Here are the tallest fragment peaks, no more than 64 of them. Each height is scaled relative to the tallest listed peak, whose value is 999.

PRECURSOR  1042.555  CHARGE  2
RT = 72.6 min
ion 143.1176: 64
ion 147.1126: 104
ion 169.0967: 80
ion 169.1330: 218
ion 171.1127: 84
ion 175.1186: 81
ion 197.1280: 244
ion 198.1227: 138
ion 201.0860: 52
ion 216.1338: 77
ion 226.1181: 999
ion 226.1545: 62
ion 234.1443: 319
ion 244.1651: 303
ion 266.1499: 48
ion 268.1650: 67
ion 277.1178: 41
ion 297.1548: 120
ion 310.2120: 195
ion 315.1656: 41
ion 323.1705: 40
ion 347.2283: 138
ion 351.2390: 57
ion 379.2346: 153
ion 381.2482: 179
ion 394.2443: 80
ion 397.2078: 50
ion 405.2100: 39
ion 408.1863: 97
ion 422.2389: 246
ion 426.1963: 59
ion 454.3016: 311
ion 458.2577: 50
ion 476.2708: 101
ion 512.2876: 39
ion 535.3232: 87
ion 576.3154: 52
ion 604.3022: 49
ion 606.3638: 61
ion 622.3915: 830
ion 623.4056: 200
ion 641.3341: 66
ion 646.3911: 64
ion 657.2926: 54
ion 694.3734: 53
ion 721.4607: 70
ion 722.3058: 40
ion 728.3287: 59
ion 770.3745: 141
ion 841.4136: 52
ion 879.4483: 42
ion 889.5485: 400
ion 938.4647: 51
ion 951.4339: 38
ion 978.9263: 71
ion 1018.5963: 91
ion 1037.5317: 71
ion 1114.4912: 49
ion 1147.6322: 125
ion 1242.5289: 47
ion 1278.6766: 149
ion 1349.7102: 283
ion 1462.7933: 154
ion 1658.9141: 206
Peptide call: EAPQPVIAMEEPAVPAPLPK 99%
Elemental formula: C95H154N22O28S | Share of listed intensity explained: 54% | Bond coverage: 13 of 19 | Organism: Homo sapiens | Neutral mass: 2083.095 Da
Labelled peaks: y1 (147.11); y2 (244.17); y4 (454.30); y6 (622.39); y7 (721.46); y9 (889.55); y10 (1018.60); y11 (1147.63); y12 (1278.68); y13 (1349.71); y14 (1462.79); y16 (1658.91); b2 (201.09); b4 (426.20); y2-H2O (226.15); b4-H2O (408.19); b6-H2O (604.30); internal-PAP (266.15); internal-PAV (268.17); internal-APQ (297.15); internal-PVI (310.21); internal-PQP (323.17); internal-PAPL (379.23); internal-PVIA (381.25); internal-EPAV (397.21); internal-PQPV (422.24); internal-PVIAM (512.29); internal-PQPVI (535.32); internal-PQPVIA (606.36); internal-PVIAME (641.33)

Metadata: The biological material was derived from Homo sapiens. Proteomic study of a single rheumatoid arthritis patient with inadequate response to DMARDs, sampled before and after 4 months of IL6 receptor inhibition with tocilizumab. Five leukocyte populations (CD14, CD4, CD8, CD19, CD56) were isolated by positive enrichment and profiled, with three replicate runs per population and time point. Fragmentation was carried out by HCD.